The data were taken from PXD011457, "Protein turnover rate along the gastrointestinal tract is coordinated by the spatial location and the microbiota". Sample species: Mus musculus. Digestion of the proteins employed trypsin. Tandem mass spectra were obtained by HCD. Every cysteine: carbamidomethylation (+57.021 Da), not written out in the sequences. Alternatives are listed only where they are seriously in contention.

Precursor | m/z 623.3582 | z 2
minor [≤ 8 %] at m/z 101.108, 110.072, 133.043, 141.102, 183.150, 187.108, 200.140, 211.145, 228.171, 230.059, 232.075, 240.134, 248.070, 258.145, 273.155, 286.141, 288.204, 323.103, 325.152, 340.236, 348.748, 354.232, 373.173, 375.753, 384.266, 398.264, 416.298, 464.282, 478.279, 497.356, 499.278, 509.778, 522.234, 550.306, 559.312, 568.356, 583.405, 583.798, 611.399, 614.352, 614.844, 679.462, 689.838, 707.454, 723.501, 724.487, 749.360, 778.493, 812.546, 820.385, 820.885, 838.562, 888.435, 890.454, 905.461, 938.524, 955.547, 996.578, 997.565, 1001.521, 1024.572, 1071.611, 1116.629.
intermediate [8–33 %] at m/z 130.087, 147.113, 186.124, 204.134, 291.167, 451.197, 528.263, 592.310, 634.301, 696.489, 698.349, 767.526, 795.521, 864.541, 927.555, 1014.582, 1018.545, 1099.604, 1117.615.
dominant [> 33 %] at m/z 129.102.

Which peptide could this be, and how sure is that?
KVIRNIACSGK
How sure: very high, 99%

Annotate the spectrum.
101.108 is a1, 129.102 is y1-H2O, 130.087 is y1-NH3, 133.043 is imm(C(cam)), 147.113 is y1, 186.124 is y2-H2O, 187.108 is y2-NH3, 204.134 is y2, 211.145 is b2-NH3, 228.171 is b2, 230.059 is internal CS-H2O, 232.075 is internal AC, 248.070 is internal CS, 273.155 is y3-H2O, 291.167 is y3, 354.232 is b6-NH3(2+), 398.264 is b7(2+), 451.197 is y4, 478.279 is b8(2+), 497.356 is b4, 509.778 is y9(2+), 522.234 is y5, 550.306 is b10(2+), 559.312 is y10(2+), 583.405 is a5, 611.399 is b5, 614.352 is prec-H2O(2+), 614.844 is prec-NH3(2+), 696.489 is a6, 707.454 is b6-NH3, 724.487 is b6, 749.360 is y7, 767.526 is a7, 778.493 is b7-NH3, 795.521 is b7, 888.435 is y8-NH3, 905.461 is y8, 927.555 is a8, 938.524 is b8-NH3, 955.547 is b8, 1001.521 is y9-NH3, 1018.545 is y9, 1024.572 is b9-H2O, 1071.611 is a10, 1099.604 is b10, 1117.615 is y10

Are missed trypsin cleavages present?
No cut occurred after K1 and R4, so the count is 2.

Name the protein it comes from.
Glycogen phosphorylase, brain form (Pygb, Q8CI94), residues 801 to 811.